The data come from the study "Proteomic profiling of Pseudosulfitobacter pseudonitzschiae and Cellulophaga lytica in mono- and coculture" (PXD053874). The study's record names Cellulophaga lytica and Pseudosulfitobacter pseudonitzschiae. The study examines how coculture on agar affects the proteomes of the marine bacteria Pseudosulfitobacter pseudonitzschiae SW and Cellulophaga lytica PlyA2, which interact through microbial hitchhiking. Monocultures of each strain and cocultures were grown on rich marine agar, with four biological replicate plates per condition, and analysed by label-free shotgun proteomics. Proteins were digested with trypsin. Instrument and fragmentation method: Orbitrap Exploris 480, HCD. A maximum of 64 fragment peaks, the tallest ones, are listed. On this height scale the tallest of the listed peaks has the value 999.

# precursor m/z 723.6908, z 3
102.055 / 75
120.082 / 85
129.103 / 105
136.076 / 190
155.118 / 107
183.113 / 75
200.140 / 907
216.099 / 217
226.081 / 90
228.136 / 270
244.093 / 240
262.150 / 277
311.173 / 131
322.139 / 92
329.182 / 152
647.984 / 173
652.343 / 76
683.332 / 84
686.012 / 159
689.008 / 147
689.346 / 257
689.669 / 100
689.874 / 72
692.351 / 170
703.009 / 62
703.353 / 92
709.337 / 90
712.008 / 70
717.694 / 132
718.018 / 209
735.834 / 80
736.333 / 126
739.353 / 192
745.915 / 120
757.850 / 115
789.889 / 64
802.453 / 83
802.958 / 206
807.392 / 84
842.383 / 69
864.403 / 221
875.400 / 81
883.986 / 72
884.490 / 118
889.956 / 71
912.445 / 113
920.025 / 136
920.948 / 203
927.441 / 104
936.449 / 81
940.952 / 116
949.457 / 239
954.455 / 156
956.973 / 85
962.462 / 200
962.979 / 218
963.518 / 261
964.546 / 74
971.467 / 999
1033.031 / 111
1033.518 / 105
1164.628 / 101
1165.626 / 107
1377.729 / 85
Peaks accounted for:
262.150,y2+ +SR
692.351,y6+
757.850,y14++
807.392,y15++ +V
864.403,y16++ +N
920.948,y17++ +I
971.467,y18++ +T
647.984,y18+++
228.136,b2+ +NI
329.182,b3+ +T
912.445,y17-NH3++
962.462,y18-H2O++
311.173,b3-H2O+
200.140,a2+
717.694,p-H2O+++
718.018,p-NH3+++
102.055,imm E
First choice: NITINVPIVSAAMDTVTESR with a calcium ion in place of two protons (+37.947 Da); the site is not settled
How sure: 0.40
Competing matches: anything else (prob. 0.60)
Observed mass: 2168.051 Da